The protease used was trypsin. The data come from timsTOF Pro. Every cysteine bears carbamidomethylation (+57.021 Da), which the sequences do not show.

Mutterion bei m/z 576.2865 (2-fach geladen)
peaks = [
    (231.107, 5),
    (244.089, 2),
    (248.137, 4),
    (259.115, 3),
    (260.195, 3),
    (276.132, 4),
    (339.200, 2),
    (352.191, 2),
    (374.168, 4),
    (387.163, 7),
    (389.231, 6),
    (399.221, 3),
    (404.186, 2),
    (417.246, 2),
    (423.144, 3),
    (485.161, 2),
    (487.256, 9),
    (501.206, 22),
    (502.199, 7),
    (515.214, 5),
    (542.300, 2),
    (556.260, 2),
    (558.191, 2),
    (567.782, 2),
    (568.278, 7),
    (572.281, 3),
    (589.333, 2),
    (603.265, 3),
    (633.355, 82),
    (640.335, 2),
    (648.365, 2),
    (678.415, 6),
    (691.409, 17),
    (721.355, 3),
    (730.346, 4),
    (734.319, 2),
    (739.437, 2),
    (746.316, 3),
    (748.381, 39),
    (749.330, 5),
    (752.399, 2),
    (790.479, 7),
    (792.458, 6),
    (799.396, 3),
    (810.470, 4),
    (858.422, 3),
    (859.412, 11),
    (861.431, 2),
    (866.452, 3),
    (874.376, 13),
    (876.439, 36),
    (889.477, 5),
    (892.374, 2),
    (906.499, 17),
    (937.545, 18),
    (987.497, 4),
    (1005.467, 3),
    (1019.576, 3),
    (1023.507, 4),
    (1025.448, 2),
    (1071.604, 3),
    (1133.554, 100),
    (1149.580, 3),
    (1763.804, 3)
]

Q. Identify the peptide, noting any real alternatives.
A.
#1 QFQDPFELK	99%

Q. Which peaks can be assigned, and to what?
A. 244.09 QD internal, 248.14 a(2), 260.20 y(2), 276.13 b(2), 374.17 PFE internal, 387.16 b(3)-NH3, 404.19 b(3), 501.21 b(4)-H2O, 633.36 y(5), 748.38 y(6), 858.42 y(7)-H2O, 859.41 y(7)-NH3, 876.44 y(7), 892.37 b(7), 1005.47 b(8), 1023.51 y(8)

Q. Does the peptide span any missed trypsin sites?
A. Count: 0.

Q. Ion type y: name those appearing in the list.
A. y2, y5, y6, y7 and y8.